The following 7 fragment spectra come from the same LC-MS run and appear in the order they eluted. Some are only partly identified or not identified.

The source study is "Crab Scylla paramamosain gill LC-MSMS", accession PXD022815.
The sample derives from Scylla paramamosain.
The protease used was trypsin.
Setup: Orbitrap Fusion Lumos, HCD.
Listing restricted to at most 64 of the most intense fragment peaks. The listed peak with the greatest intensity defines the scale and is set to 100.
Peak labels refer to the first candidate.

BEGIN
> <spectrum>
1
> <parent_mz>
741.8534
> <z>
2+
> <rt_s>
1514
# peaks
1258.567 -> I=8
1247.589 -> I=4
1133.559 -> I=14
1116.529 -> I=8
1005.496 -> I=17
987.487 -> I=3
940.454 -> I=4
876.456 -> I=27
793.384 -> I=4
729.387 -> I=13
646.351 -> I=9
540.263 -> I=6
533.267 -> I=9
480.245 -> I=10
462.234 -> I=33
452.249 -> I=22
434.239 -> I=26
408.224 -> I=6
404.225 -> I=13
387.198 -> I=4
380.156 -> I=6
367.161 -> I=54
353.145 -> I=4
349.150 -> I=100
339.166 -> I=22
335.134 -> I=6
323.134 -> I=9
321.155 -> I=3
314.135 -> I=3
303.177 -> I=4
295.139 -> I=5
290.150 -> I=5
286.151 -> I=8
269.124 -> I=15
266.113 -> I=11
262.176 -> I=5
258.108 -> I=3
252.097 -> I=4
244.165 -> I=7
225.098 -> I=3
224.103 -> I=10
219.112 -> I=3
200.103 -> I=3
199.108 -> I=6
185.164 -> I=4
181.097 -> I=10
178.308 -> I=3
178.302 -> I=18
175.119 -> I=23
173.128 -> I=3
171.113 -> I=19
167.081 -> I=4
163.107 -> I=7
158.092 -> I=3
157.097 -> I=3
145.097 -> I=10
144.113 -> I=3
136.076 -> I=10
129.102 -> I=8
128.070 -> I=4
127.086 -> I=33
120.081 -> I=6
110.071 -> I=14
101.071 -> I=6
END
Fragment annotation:
* 175.119 = y(1)
* 303.177 = y(2)
* 404.225 = y(3)
* 533.267 = y(4)
* 646.351 = y(5)
* 793.384 = y(6)
* 940.454 = y(7)
* 286.151 = b(2)
* 158.092 = y(1)-NH3
* 387.198 = y(3)-NH3
* 729.387 = y(6)-CH4SO
* 876.456 = y(7)-CH4SO
* 1005.496 = y(8)-CH4SO
* 1133.559 = y(9)-CH4SO
* 269.124 = b(2)-NH3
* 1116.529 = b(9)-CH4SO
* 144.113 = a(1)
* 101.071 = Q immonium
* 120.081 = F immonium
Sequence: K[+43.0058]NQEFM[+15.9949]LETQR
Conf.: 25%

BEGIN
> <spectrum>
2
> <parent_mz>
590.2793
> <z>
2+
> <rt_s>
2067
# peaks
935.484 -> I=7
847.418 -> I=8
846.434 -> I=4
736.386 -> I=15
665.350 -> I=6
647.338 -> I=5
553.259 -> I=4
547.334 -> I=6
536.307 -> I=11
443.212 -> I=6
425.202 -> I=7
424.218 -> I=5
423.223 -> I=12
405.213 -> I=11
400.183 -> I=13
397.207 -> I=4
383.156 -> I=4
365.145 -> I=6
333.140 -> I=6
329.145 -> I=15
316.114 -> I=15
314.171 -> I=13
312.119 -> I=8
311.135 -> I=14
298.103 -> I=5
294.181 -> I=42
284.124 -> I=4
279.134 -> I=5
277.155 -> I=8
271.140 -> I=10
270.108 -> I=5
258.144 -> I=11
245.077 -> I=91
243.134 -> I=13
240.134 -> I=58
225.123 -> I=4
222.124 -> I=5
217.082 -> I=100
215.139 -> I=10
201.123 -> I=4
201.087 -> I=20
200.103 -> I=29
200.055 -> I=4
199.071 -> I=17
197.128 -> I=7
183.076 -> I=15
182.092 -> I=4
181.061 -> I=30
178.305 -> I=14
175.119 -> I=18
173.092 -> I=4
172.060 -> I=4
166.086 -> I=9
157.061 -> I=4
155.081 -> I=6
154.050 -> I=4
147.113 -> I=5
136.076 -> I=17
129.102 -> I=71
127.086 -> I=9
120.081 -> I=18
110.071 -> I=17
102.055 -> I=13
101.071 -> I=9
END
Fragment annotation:
* 166.086 = y(1)
* 294.181 = y(2)
* 423.223 = y(3)
* 536.307 = y(4)
* 665.350 = y(5)
* 736.386 = y(6)
* 935.484 = y(8)
* 245.077 = b(2)
* 316.114 = b(3)
* 277.155 = y(2)-NH3
* 405.213 = y(3)-H2O
* 647.338 = y(5)-H2O
* 846.434 = y(7)-H2O
* 847.418 = y(7)-NH3
* 424.218 = y(7)-NH3^2
* 298.103 = b(3)-H2O
* 217.082 = a(2)
* 271.140 = internal AQA
* 311.135 = internal EAQ-H2O
* 314.171 = internal AEI
* 329.145 = internal EAQ
* 400.183 = internal EAQA
* 443.212 = internal AEIE
* 101.071 = Q immonium
* 102.055 = E immonium
* 120.081 = F immonium
Sequence: DEAQAEIEKF
Conf.: 99%
From protein: V-type proton ATPase subunit G (O3P69_006955, A0AAW0V4V7) | Species: Scylla paramamosain

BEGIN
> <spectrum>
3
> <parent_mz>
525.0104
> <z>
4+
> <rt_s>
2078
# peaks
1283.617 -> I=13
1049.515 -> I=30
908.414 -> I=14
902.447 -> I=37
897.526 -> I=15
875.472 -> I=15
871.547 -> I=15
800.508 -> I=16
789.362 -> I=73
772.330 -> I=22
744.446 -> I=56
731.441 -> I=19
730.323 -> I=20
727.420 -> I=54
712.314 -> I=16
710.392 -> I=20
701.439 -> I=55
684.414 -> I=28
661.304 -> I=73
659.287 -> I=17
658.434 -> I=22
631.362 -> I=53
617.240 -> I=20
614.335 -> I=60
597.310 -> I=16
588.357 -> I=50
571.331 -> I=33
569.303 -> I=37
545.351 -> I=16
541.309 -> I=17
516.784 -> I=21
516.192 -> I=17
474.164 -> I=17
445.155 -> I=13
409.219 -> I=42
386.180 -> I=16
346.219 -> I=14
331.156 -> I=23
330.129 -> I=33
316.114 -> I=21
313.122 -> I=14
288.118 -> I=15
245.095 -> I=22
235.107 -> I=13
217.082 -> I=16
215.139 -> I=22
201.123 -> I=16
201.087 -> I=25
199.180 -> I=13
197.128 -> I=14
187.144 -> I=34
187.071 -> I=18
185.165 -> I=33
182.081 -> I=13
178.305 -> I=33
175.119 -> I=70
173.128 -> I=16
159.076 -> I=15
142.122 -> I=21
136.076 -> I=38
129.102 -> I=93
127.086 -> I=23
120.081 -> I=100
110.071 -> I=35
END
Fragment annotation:
* 175.119 = y(1)
* 409.219 = y(3)
* 661.304 = y(5)
* 331.156 = y(5)^2
* 789.362 = y(6)
* 902.447 = y(7)
* 1049.515 = y(8)
* 1283.617 = y(10)
* 772.330 = y(6)-NH3
* 386.180 = y(6)-H2O^2
* 185.165 = a(2)
* 474.164 = internal PM[+15.9949]ND
* 110.071 = H immonium
* 120.081 = F immonium
Sequence: VLKPM[+15.9949]NDSFFIQHDSFR
Conf.: 75%
Alternatives: VLKP[+15.9949]MNDSFFIQHDSFR (confidence 15%)
From protein: NTF2-related export protein (O3P69_007647, A0AAW0UWM4) | Species: Scylla paramamosain

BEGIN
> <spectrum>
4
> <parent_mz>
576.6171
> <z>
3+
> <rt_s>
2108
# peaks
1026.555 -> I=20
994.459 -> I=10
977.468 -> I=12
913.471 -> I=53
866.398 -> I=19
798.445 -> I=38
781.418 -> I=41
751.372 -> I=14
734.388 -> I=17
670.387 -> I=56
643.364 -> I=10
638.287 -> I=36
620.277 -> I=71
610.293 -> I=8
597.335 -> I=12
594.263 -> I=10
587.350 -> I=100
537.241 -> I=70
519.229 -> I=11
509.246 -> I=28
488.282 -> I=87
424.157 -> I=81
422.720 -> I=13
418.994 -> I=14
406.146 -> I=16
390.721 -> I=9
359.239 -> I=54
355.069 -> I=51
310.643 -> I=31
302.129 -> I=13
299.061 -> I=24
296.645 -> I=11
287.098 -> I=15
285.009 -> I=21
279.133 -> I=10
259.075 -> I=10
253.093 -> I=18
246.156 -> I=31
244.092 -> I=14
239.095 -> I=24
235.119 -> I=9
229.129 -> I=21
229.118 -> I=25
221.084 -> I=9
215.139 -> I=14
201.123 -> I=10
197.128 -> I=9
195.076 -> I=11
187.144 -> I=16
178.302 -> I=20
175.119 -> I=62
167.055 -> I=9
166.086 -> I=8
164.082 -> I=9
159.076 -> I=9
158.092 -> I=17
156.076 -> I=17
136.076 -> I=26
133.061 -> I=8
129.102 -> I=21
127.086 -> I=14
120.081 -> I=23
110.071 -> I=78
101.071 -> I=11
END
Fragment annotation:
* 175.119 = y(1)
* 246.156 = y(2)
* 359.239 = y(3)
* 488.282 = y(4)
* 587.350 = y(5)
* 734.388 = y(6)
* 977.468 = y(8)
* 253.093 = b(2)
* 424.157 = b(4)
* 537.241 = b(5)
* 638.287 = b(6)
* 751.372 = b(7)
* 866.398 = b(8)
* 994.459 = b(9)
* 158.092 = y(1)-NH3
* 229.129 = y(2)-NH3
* 670.387 = y(6)-CH4SO
* 798.445 = y(7)-CH4SO
* 422.720 = y(7)-H2O^2
* 913.471 = y(8)-CH4SO
* 1026.555 = y(9)-CH4SO
* 406.146 = b(4)-H2O
* 519.229 = b(5)-H2O
* 620.277 = b(6)-H2O
* 310.643 = b(6)-H2O^2
* 509.246 = a(5)
* 610.293 = a(6)
* 187.144 = internal LT-CO
* 197.128 = internal LT-H2O
* 201.123 = internal LD-CO
* 215.139 = internal LT
* 229.118 = internal LD
* 244.092 = internal DQ
* 101.071 = Q immonium
* 110.071 = H immonium
Sequence: [+27.9949]-HSGNLTLDQM[+15.9949]VEIAR
Conf.: 90%
From protein: Large ribosomal subunit protein uL11 (O3P69_020239, A0AAW0TLR2) | Species: Scylla paramamosain

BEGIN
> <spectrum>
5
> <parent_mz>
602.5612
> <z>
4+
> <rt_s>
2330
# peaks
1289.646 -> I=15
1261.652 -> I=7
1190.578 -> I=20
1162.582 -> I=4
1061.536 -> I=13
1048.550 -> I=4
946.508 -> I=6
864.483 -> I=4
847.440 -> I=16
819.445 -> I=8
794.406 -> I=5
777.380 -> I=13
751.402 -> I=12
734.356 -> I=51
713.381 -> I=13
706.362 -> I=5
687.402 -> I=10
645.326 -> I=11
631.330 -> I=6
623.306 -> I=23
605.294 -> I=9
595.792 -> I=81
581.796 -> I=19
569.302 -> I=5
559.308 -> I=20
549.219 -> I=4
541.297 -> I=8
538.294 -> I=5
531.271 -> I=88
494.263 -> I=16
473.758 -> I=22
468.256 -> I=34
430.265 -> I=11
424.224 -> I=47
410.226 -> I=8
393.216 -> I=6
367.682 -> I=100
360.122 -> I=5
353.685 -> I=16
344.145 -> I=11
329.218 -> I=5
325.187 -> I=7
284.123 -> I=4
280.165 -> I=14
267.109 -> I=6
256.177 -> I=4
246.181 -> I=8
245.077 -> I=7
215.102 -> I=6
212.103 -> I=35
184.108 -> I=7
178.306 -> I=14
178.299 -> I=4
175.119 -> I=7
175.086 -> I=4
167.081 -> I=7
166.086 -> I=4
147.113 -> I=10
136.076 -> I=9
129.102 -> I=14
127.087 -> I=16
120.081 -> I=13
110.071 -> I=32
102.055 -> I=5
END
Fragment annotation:
* 147.113 = y(1)
* 246.181 = y(2)
* 393.216 = y(3)
* 494.263 = y(4)
* 623.306 = y(5)
* 794.406 = y(6)
* 256.177 = b(2)
* 468.256 = b(4)
* 734.356 = b(6)
* 367.682 = b(6)^2
* 847.440 = b(7)
* 424.224 = b(7)^2
* 946.508 = b(8)
* 473.758 = b(8)^2
* 1061.536 = b(9)
* 531.271 = b(9)^2
* 1190.578 = b(10)
* 595.792 = b(10)^2
* 1289.646 = b(11)
* 645.326 = b(11)^2
* 129.102 = y(1)-H2O
* 329.218 = y(3)-CH4SO
* 430.265 = y(4)-CH4SO
* 559.308 = y(5)-CH4SO
* 605.294 = y(5)-H2O
* 777.380 = y(6)-NH3
* 120.081 = b(2)-NH3^2
* 706.362 = a(6)
* 819.445 = a(7)
* 1162.582 = a(10)
* 1261.652 = a(11)
* 184.108 = internal PN-CO
* 212.103 = internal PN
* 215.102 = internal VD
* 245.077 = internal DE
* 267.109 = internal EH
* 325.187 = internal PNI
* 344.145 = internal VDE
* 102.055 = E immonium
* 110.071 = H immonium
Sequence: RVPDEHIVDEVPNIK[+43.0058]ETM[+15.9949]VK
Conf.: 85%

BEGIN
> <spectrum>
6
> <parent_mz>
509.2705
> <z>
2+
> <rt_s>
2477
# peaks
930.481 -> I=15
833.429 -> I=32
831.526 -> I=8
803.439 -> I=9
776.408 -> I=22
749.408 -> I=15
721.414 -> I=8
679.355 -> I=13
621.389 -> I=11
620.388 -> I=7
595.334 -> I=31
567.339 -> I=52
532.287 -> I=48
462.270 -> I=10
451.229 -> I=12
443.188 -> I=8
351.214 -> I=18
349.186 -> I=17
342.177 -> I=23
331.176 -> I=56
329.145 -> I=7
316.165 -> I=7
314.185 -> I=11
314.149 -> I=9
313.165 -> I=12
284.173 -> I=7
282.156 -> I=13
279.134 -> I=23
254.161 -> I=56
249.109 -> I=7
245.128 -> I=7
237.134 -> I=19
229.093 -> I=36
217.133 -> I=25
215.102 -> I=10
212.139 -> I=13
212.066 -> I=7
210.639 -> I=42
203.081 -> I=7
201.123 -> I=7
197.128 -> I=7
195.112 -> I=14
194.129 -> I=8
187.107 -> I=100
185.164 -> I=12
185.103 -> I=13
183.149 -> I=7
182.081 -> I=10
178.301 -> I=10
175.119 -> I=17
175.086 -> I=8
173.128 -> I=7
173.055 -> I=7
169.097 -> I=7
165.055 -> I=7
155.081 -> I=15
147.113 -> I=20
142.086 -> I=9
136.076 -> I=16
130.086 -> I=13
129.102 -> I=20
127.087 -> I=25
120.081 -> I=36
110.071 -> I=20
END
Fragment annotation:
* 147.113 = y(1)
* 349.186 = y(2)
* 462.270 = y(3)
* 803.439 = y(6)
* 215.102 = b(2)
* 329.145 = b(3)
* 443.188 = b(4)
* 129.102 = y(1)-H2O
* 130.086 = y(1)-NH3
* 331.176 = y(2)-H2O
* 187.107 = a(2)
Sequence: DVNNILW[+15.9949]K
Conf.: 75%

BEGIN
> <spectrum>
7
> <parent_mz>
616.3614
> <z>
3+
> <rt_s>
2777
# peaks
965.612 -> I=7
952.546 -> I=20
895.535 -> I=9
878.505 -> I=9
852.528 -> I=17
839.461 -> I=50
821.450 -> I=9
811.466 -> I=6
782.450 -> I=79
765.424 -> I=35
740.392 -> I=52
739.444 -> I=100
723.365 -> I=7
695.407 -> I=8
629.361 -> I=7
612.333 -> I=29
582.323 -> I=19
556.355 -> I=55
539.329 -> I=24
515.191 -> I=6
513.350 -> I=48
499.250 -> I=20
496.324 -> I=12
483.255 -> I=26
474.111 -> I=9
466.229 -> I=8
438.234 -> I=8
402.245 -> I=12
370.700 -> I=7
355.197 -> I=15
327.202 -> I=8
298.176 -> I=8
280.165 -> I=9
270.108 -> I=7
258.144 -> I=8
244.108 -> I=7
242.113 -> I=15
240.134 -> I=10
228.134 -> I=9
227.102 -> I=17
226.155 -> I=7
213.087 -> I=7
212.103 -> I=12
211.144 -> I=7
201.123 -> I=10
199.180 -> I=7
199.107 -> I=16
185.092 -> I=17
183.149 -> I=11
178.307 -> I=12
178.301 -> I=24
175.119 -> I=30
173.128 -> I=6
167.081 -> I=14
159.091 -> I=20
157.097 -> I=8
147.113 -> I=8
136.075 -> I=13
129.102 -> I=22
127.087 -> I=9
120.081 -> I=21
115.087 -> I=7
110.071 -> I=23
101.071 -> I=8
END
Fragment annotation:
* 175.119 = y(1)
* 556.355 = y(4)
* 782.450 = y(6)
* 895.535 = y(7)
* 258.144 = b(2)
* 355.197 = b(3)
* 499.250 = b(5)
* 612.333 = b(6)
* 740.392 = b(7)
* 370.700 = b(7)^2
* 839.461 = b(8)
* 952.546 = b(9)
* 539.329 = y(4)-NH3
* 765.424 = y(6)-NH3
* 878.505 = y(7)-NH3
* 240.134 = b(2)-H2O
* 723.365 = b(7)-NH3
* 821.450 = b(8)-H2O
* 327.202 = a(3)
* 811.466 = a(8)
* 157.097 = internal PS-CO
* 167.081 = internal PS-H2O
* 183.149 = internal IP-CO
* 185.092 = internal PS
* 199.107 = internal EP-CO
* 211.144 = internal IP
* 227.102 = internal EP
* 228.134 = internal QV
* 242.113 = internal PSG
* 483.255 = internal PSGIQ
* 582.323 = internal PSGIQV
* 101.071 = Q immonium
Sequence: KEPSGIQVIIPEPK[+43.0058]LR
Conf.: 90%
From protein: Cuticle protein (O3P69_010665, A0AAW0TI33) | Species: Scylla paramamosain